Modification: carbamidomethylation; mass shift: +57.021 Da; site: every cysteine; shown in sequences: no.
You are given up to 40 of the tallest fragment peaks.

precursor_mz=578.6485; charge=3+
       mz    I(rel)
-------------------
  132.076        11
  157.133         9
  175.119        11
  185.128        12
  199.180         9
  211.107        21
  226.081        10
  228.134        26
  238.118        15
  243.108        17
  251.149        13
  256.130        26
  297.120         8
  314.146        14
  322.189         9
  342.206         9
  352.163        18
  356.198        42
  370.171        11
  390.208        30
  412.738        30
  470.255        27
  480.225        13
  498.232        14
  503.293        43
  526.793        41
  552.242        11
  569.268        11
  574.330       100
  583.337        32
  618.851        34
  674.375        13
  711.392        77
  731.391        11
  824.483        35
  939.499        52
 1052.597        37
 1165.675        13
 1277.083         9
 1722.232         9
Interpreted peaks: 574.330 is y6, 711.392 is y7, 939.499 is y9, 503.293 is y5, 356.198 is y7++, 526.793 is y10++, 1052.597 is y10, 824.483 is y8, 618.851 is y12++, 583.337 is y11++, 390.208 is y4, 412.738 is y8++, 470.255 is y9++, 228.134 is a2, 256.130 is b2, 352.163 is b3-H2O, 243.108 is internal-NQ, 238.118 is b2-H2O, 314.146 is internal-NQA, 498.232 is b4, 1165.675 is y11, 251.149 is internal-LH, 674.375 is y13-NH3++, 480.225 is b4-H2O, 185.128 is internal-AL, 370.171 is b3, 731.391 is y14-NH3++, 175.119 is y1, 552.242 is b5-NH3, 569.268 is b5, 157.133 is internal-AL-CO, 322.189 is internal-LHA
Best match: [+27.9949]-NLNQALLDLHALGSAR (moderate, 75%)
Neutral mass: 1732.924 Da

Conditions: Organism: Mus musculus. The sample: strain: CD-1 IGS. Peptides were produced with trypsin as the protease. MS/MS acquired on Orbitrap Fusion.